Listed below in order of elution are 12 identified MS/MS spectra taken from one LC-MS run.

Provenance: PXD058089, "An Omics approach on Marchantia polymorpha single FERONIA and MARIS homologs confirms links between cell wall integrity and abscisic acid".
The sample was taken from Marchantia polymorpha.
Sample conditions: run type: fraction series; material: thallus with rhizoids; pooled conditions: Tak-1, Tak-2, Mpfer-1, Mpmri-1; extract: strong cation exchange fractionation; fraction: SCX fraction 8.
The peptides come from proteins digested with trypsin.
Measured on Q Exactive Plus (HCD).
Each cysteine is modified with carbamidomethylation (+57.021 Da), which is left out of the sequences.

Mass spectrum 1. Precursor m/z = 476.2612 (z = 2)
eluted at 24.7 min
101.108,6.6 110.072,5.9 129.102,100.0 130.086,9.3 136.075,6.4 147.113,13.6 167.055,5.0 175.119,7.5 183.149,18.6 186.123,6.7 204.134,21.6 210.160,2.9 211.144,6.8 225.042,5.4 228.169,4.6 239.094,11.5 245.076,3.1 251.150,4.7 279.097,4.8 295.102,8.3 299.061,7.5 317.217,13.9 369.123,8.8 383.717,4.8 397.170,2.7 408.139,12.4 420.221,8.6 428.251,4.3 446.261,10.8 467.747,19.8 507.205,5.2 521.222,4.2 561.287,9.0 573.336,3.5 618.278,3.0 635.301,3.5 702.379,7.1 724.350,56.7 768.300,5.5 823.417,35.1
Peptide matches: {"KVYDELGK": "99%"}
Error: +0.6 ppm
Matched intensity: 76%
Order not shown by the fragments: none
Assignments: 101.108 (a(1)) | 129.102 (y(1)-H2O) | 130.086 (y(1)-NH3) | 136.075 (Y immonium) | 147.113 (y(1)) | 186.123 (y(2)-H2O) | 204.134 (y(2)) | 210.160 (b(2)-H2O) | 211.144 (b(2)-NH3) | 228.169 (b(2)) | 245.076 (DE internal) | 279.097 (YD internal) | 317.217 (y(3)) | 408.139 (YDE internal) | 428.251 (y(4)-H2O) | 446.261 (y(4)) | 467.747 (precursor-NH3(2+)) | 507.205 (VYDE internal) | 521.222 (YDEL internal) | 561.287 (y(5)) | 618.278 (b(5)-NH3) | 635.301 (b(5)) | 724.350 (y(6)) | 823.417 (y(7))

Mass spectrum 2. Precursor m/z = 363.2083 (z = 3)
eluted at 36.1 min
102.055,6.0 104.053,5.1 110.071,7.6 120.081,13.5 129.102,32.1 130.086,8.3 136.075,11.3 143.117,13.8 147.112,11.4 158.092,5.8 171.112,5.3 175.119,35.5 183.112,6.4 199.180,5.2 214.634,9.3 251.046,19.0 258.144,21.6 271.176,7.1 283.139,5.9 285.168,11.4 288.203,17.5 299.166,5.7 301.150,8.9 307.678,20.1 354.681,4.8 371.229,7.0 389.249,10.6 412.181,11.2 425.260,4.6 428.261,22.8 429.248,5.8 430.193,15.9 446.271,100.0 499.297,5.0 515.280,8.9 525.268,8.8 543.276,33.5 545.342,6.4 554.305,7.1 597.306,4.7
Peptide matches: {"GDKELVGTLR": "99%"}
Error: -0.2 ppm
Matched intensity: 63%
Order not shown by the fragments: G1-K3
Assignments: 102.055 (E immonium) | 158.092 (y(1)-NH3) | 175.119 (y(1)) | 214.634 (y(4)-H2O(2+)) | 258.144 (KE internal) | 271.176 (y(2)-NH3) | 283.139 (b(3)-H2O) | 288.203 (y(2)) | 301.150 (b(3)) | 371.229 (KEL internal) | 389.249 (y(3)) | 412.181 (b(4)-H2O) | 428.261 (y(4)-H2O) | 429.248 (y(4)-NH3) | 430.193 (b(4)) | 446.271 (y(4)) | 515.280 (a(5)) | 525.268 (b(5)-H2O) | 543.276 (b(5)) | 545.342 (y(5))

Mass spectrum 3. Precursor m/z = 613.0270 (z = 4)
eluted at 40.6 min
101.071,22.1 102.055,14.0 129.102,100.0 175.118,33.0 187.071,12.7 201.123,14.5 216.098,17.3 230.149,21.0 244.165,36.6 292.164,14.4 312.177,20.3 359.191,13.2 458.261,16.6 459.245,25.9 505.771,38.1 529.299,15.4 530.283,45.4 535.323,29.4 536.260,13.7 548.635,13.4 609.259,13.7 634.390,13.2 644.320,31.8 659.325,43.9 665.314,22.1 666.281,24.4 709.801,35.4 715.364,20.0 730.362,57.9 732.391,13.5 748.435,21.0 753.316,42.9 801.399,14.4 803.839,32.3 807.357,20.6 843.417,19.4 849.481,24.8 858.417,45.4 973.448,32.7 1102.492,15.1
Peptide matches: {"TKEVADAQTSSNDEDGAAEAFHR": "99%"}
Error: -0.0 ppm
Matched intensity: 63%
Order not shown by the fragments: T1-K2
Assignments: 101.071 (Q immonium) | 102.055 (E immonium) | 175.118 (y(1)) | 187.071 (AD internal) | 230.149 (b(2)) | 312.177 (y(2)) | 359.191 (b(3)) | 458.261 (b(4)) | 459.245 (y(3)) | 529.299 (b(5)) | 530.283 (y(4)) | 609.259 (y(11)(2+)) | 644.320 (b(6)) | 659.325 (y(5)) | 666.281 (y(12)(2+)) | 709.801 (y(13)(2+)) | 715.364 (b(7)) | 730.362 (y(6)) | 753.316 (y(14)(2+)) | 801.399 (y(7)) | 803.839 (y(15)(2+)) | 843.417 (b(8)) | 858.417 (y(8)) | 973.448 (y(9)) | 1102.492 (y(10))

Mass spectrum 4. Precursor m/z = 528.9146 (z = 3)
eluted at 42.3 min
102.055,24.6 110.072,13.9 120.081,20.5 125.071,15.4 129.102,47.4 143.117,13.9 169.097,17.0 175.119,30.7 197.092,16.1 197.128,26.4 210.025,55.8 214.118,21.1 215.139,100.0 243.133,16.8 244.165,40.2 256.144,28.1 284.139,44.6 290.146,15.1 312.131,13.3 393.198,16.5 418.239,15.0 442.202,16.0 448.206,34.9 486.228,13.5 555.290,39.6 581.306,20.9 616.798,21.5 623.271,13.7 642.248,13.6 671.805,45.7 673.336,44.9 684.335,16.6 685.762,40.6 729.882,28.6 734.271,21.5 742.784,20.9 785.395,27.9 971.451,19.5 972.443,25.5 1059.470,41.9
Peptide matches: {"ELPWSGGSSESSHPK": "99%"}
Error: +0.2 ppm
Matched intensity: 43%
Order not shown by the fragments: E1-L2, G6-S9, S11-H13, P14-K15
Assignments: 102.055 (a(1)) | 110.072 (H immonium) | 129.102 (y(1)-H2O) | 215.139 (a(2)) | 243.133 (b(2)) | 244.165 (y(2)) | 312.131 (SSH internal) | 448.206 (y(13)(3+)) | 555.290 (y(5)) | 623.271 (y(12)(2+)) | 671.805 (y(13)(2+)) | 684.335 (y(6)) | 972.443 (y(10)) | 1059.470 (y(11))

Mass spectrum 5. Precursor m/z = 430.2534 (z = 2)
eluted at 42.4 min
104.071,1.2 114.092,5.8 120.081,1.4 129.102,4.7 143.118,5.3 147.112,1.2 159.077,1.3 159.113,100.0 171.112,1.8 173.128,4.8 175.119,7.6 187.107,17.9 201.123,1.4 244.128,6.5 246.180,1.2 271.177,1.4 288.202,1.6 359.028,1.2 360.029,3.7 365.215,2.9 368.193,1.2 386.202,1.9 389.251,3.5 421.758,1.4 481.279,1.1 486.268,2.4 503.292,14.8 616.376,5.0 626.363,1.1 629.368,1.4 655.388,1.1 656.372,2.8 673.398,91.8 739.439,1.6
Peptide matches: {"SVGLNTIR": "99%"}
Error: -0.1 ppm
Matched intensity: 87%
Order not shown by the fragments: S1-V2
Assignments: 143.118 (GL-CO internal) | 159.113 (a(2)) | 171.112 (GL internal) | 175.119 (y(1)) | 187.107 (b(2)) | 244.128 (b(3)) | 271.177 (y(2)-NH3) | 288.202 (y(2)) | 386.202 (GLNT internal) | 389.251 (y(3)) | 486.268 (y(4)-NH3) | 503.292 (y(4)) | 616.376 (y(5)) | 655.388 (y(6)-H2O) | 656.372 (y(6)-NH3) | 673.398 (y(6))

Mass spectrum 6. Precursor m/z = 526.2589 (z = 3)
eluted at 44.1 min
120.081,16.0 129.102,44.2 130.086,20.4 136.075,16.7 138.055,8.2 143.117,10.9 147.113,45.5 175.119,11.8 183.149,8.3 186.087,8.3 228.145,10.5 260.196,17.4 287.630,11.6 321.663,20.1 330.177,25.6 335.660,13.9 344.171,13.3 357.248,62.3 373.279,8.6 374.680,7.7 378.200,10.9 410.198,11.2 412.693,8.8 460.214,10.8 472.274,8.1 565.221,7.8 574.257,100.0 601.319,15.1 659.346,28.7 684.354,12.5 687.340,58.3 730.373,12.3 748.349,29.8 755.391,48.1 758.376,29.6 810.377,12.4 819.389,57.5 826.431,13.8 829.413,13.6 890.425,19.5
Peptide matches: {"SRSENLAAM(ox)EDPLK": "99%"}
Error: -0.9 ppm
Matched intensity: 79%
Order not shown by the fragments: S1-E4
Assignments: 129.102 (y(1)-H2O) | 130.086 (y(1)-NH3) | 147.113 (y(1)) | 260.196 (y(2)) | 287.630 (b(5)(2+)) | 335.660 (b(6)-NH3(2+)) | 344.171 (b(6)(2+)) | 357.248 (y(3)) | 374.680 (y(6)(2+)) | 378.200 (y(7)-CH4SO(2+)) | 410.198 (y(7)(2+)) | 460.214 (b(4)) | 472.274 (y(4)) | 574.257 (b(5)) | 601.319 (y(5)) | 659.346 (a(6)) | 684.354 (y(6)-CH4SO) | 687.340 (b(6)) | 748.349 (y(6)) | 755.391 (y(7)-CH4SO) | 758.376 (b(7)) | 819.389 (y(7)) | 826.431 (y(8)-CH4SO) | 829.413 (b(8)) | 890.425 (y(8))

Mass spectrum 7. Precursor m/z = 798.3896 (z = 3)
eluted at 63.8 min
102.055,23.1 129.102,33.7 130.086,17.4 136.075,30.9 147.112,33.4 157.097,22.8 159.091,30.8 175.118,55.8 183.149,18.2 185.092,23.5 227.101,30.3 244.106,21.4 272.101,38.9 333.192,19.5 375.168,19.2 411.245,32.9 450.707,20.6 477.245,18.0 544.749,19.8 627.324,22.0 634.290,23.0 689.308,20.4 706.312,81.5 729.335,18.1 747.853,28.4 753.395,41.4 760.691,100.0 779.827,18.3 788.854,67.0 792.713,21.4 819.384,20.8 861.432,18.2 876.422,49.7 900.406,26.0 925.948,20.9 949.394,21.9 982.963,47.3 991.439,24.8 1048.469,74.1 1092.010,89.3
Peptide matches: {"LPSMNEARPPTADLGTDTDHVR": "90%"}
Error: +1.2 ppm
Matched intensity: 39%
Order not shown by the fragments: S3-M4, A7-R8, P9-L14, G15-D17, T18-D19, H20-V21
Assignments: 102.055 (E immonium) | 175.118 (y(1)) | 183.149 (a(2)) | 411.245 (y(3)) | 450.707 (y(8)(2+)) | 627.324 (y(5)) | 747.853 (y(14)(2+)) | 760.691 (y(21)(3+)) | 792.713 (precursor-NH3(3+)) | 861.432 (y(16)(2+)) | 900.406 (y(8)) | 925.948 (y(17)(2+)) | 982.963 (y(18)(2+)) | 1092.010 (y(20)(2+))

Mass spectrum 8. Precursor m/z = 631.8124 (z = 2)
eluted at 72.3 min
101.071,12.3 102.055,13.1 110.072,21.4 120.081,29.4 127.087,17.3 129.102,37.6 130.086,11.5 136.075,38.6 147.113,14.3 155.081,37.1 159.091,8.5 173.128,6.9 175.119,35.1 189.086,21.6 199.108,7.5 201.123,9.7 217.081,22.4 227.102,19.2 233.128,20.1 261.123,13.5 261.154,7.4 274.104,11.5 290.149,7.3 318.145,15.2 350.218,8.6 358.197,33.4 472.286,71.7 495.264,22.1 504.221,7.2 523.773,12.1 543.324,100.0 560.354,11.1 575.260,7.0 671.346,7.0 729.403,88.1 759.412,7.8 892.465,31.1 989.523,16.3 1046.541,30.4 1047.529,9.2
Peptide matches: {"SEGPYWAPLSR": "99%"}
Error: +0.9 ppm
Matched intensity: 72%
Order not shown by the fragments: S1-E2, P8-S10
Assignments: 102.055 (E immonium) | 127.087 (GP-CO internal) | 136.075 (Y immonium) | 155.081 (GP internal) | 159.091 (W immonium) | 173.128 (LS-CO internal) | 175.119 (y(1)) | 189.086 (a(2)) | 201.123 (LS internal) | 217.081 (b(2)) | 233.128 (PY-CO internal) | 261.123 (PY internal) | 274.104 (b(3)) | 318.145 (GPY internal) | 472.286 (y(4)) | 495.264 (y(8)(2+)) | 504.221 (GPYW internal) | 523.773 (y(9)(2+)) | 543.324 (y(5)) | 729.403 (y(6)) | 892.465 (y(7)) | 989.523 (y(8)) | 1046.541 (y(9))

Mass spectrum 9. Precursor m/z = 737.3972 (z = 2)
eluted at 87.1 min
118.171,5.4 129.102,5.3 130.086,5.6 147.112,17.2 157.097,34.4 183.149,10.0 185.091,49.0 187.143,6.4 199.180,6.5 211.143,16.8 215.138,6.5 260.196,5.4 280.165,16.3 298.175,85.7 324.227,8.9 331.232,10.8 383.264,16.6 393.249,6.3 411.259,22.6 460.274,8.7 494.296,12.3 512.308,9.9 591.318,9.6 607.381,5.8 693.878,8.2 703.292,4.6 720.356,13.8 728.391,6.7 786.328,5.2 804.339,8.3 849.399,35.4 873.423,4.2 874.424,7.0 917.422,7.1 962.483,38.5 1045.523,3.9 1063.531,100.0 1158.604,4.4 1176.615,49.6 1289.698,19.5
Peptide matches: {"SPLLTLEEMEAIK": "99%"}
Error: +0.1 ppm
Matched intensity: 93%
Order not shown by the fragments: none
Assignments: 129.102 (y(1)-H2O) | 130.086 (y(1)-NH3) | 147.112 (y(1)) | 157.097 (a(2)) | 183.149 (PL-CO internal) | 185.091 (b(2)) | 187.143 (LT-CO internal) | 211.143 (PL internal) | 215.138 (LT internal) | 260.196 (y(2)) | 280.165 (b(3)-H2O) | 298.175 (b(3)) | 324.227 (PLL internal) | 331.232 (y(3)) | 383.264 (a(4)) | 393.249 (b(4)-H2O) | 411.259 (b(4)) | 460.274 (y(4)) | 494.296 (b(5)-H2O) | 512.308 (b(5)) | 591.318 (y(5)) | 607.381 (b(6)-H2O) | 693.878 (y(12)(2+)) | 720.356 (y(6)) | 728.391 (precursor-H2O(2+)) | 849.399 (y(7)) | 962.483 (y(8)) | 1045.523 (y(9)-H2O) | 1063.531 (y(9)) | 1158.604 (y(10)-H2O) | 1176.615 (y(10)) | 1289.698 (y(11))

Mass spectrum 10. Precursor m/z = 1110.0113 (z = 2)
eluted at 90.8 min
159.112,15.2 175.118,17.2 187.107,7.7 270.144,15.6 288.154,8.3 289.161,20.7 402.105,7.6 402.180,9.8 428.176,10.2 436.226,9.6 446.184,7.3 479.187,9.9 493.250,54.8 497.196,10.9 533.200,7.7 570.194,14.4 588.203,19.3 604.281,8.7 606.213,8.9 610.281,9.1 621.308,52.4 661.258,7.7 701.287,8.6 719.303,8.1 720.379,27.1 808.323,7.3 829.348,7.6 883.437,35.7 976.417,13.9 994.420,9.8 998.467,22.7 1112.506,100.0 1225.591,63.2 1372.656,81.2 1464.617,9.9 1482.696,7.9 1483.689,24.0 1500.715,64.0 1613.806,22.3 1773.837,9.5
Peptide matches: {"SVDGSCIQFINDYVQGFNR": "99%"}
Error: -1.5 ppm
Matched intensity: 87%
Order not shown by the fragments: S1-V2, D3-S5
Assignments: 159.112 (a(2)) | 175.118 (y(1)) | 187.107 (b(2)) | 289.161 (y(2)) | 402.180 (CIQ internal) | 428.176 (b(5)-H2O) | 436.226 (y(3)) | 446.184 (b(5)) | 493.250 (y(4)) | 588.203 (b(6)-H2O) | 604.281 (y(5)-NH3) | 606.213 (b(6)) | 621.308 (y(5)) | 701.287 (b(7)-H2O) | 719.303 (b(7)) | 720.379 (y(6)) | 829.348 (b(8)-H2O) | 883.437 (y(7)) | 976.417 (b(9)-H2O) | 994.420 (b(9)) | 998.467 (y(8)) | 1112.506 (y(9)) | 1225.591 (y(10)) | 1372.656 (y(11)) | 1482.696 (y(12)-H2O) | 1483.689 (y(12)-NH3) | 1500.715 (y(12)) | 1613.806 (y(13)) | 1773.837 (y(14))

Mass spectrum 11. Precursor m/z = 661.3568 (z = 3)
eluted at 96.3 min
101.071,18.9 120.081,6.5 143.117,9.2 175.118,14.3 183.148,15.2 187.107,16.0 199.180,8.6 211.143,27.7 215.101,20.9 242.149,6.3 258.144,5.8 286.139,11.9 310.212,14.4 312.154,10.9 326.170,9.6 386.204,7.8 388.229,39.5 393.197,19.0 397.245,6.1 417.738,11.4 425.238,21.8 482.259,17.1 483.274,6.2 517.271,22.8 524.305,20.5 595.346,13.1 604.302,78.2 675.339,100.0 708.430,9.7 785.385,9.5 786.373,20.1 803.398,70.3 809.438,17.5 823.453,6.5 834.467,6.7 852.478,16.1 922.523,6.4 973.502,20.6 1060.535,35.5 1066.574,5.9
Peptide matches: {"VDPLVGDLLSGLQASEGGVR": "99%"}
Error: +0.3 ppm
Matched intensity: 90%
Order not shown by the fragments: V1-D2, G6-L8, G17-V19
Assignments: 101.071 (Q immonium) | 175.118 (y(1)) | 183.148 (PL-CO internal) | 187.107 (a(2)) | 211.143 (PL internal) | 215.101 (b(2)) | 242.149 (LQ internal) | 258.144 (LSG internal) | 286.139 (GDL internal) | 310.212 (PLV internal) | 312.154 (b(3)) | 326.170 (DPL internal) | 386.204 (SGLQ internal) | 388.229 (y(4)) | 393.197 (y(8)-H2O(2+)) | 397.245 (a(4)) | 425.238 (b(4)) | 482.259 (PLVGD internal) | 517.271 (y(5)) | 524.305 (b(5)) | 595.346 (PLVGDL internal) | 604.302 (y(6)) | 675.339 (y(7)) | 785.385 (y(8)-H2O) | 786.373 (y(8)-NH3) | 803.398 (y(8)) | 809.438 (b(8)) | 922.523 (b(9)) | 973.502 (y(10)) | 1060.535 (y(11)) | 1066.574 (b(11))

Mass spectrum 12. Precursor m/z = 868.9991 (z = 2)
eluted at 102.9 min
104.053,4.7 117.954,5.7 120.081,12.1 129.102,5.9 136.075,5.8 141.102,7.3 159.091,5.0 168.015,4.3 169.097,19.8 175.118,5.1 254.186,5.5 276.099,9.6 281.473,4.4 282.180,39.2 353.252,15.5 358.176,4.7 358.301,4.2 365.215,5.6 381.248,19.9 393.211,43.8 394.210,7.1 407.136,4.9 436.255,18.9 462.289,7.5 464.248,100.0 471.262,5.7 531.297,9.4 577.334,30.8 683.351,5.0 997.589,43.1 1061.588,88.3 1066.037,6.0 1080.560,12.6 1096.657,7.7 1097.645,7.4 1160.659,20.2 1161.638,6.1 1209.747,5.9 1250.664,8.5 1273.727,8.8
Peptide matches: {"(pyro)-QALPALVPM(ox)LLETLTK": "90%"}
Error: +2.4 ppm
Matched intensity: 79%
Order not shown by the fragments: Q1-P4, P8-E12, T13-K16
Assignments: 104.053 (M immonium) | 129.102 (y(1)-H2O) | 141.102 (PA-CO internal) | 169.097 (PA internal) | 282.180 (ALP internal) | 358.176 (PM(ox)L internal) | 365.215 (a(4)) | 381.248 (PALV internal) | 393.211 (b(4)) | 436.255 (a(5)) | 462.289 (y(4)) | 464.248 (b(5)) | 471.262 (PM(ox)LL internal) | 531.297 (y(9)(2+)) | 577.334 (b(6)) | 997.589 (y(9)-CH4SO) | 1061.588 (y(9)) | 1096.657 (y(10)-CH4SO) | 1160.659 (y(10)) | 1209.747 (y(11)-CH4SO) | 1273.727 (y(11))